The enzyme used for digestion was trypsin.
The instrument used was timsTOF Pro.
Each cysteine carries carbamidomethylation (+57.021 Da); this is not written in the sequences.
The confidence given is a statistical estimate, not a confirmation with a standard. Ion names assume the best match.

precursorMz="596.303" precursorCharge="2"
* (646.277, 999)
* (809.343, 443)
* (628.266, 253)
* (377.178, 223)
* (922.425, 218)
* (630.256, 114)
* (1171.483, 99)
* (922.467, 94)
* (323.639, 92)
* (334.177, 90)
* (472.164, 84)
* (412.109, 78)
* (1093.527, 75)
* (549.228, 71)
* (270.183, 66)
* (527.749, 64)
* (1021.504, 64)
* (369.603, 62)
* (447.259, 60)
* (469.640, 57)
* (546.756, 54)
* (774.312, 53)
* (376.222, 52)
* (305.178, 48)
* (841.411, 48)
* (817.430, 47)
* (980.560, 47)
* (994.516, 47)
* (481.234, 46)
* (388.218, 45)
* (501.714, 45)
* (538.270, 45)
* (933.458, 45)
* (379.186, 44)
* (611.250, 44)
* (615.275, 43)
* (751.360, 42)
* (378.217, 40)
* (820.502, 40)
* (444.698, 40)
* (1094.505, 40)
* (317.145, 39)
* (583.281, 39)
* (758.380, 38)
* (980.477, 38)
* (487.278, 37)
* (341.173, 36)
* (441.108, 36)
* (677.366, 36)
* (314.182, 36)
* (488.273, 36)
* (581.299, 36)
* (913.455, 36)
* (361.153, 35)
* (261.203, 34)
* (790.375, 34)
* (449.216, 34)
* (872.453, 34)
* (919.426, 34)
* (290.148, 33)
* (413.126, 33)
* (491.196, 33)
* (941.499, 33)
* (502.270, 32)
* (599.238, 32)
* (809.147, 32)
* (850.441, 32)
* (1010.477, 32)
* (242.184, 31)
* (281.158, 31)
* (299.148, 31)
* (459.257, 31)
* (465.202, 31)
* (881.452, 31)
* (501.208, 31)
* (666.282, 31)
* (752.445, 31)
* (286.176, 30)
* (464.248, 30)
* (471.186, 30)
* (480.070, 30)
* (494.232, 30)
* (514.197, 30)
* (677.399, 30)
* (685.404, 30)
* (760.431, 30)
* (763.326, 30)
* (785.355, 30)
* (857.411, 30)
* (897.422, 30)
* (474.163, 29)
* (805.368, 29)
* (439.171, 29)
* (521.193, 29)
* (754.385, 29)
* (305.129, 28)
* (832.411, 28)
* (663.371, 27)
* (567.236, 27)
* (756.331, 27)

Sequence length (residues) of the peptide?
11 residues in total.

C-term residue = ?
R, that is, arginine.

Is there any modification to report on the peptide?
Modifications to report: none.

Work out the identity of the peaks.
{"a3": 242.184, "b3": 270.183, "y2": 290.148, "y6^2": 323.639, "internal VLY": 376.222, "y3": 377.178, "internal AVLY": 447.259, "y5": 549.228, "y6-H2O": 628.266, "y6": 646.277, "y7": 809.343, "y8": 922.425, "y9": 1021.504}

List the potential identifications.
VAVLYPGDSDR
Confidence in the match: high

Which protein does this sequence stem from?
Alpha-1,4 glucan phosphorylase (A0A8C1GZI8, Cyprinus carpio), residues 415 to 425 (not unique: other genes encoding it, 9).

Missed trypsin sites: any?
None.

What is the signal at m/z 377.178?
Assignment for m/z 377.178: y3, i.e. the last 3 residues (SDR), charge 1+.